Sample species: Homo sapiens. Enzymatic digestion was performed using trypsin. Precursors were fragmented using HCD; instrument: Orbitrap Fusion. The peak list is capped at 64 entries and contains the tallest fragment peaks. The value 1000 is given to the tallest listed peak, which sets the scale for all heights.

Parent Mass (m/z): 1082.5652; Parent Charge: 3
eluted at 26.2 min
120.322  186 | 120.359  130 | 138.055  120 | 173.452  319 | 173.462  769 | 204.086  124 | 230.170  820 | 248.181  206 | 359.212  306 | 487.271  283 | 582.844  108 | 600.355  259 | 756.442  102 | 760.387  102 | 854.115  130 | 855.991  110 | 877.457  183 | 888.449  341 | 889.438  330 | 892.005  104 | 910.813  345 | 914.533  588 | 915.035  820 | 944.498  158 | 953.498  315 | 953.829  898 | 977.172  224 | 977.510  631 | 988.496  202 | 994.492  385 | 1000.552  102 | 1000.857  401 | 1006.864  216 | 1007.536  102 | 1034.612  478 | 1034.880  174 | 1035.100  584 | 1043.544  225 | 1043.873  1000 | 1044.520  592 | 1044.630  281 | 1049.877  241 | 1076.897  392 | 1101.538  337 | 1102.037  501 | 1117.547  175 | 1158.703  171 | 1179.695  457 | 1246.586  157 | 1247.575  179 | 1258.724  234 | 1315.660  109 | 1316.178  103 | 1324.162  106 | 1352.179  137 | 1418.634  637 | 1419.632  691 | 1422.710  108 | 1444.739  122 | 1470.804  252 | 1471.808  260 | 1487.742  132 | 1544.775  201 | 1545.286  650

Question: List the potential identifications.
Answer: [+229.1629]-EQIC[+57.0215]EVEEGDK[+229.1629]PDVDK[+229.1629]AVEAAQV (0.99)

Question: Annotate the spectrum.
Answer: tag ion (230.170), b1 (359.212), b2 (487.271), b3 (600.355), b4 (760.387), b11 2+ (888.449), b5 (889.438), y13 2+ (914.533), y13 2+ iso1 (915.035), b6 (988.496), b13 2+ (994.492), y15 2+ (1000.552), y8 (1044.630), prec-NH3 3+ (1076.897), b15 2+ (1101.538), b15 2+ iso1 (1102.037), b7 (1117.547), b8 (1246.586), y10 (1258.724), b10 (1418.634), b10 iso1 (1419.632), y12 (1470.804), y12 iso1 (1471.808)

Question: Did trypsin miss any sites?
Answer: Missed cleavage count: 1; located after K16.

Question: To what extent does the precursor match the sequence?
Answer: The mass error is -0.1 ppm, as the calculated m/z is 1082.5653.

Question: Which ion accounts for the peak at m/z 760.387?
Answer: The peak at m/z 760.387 is the ion b4, which here means the first 4 residues (EQIC), charge 1+.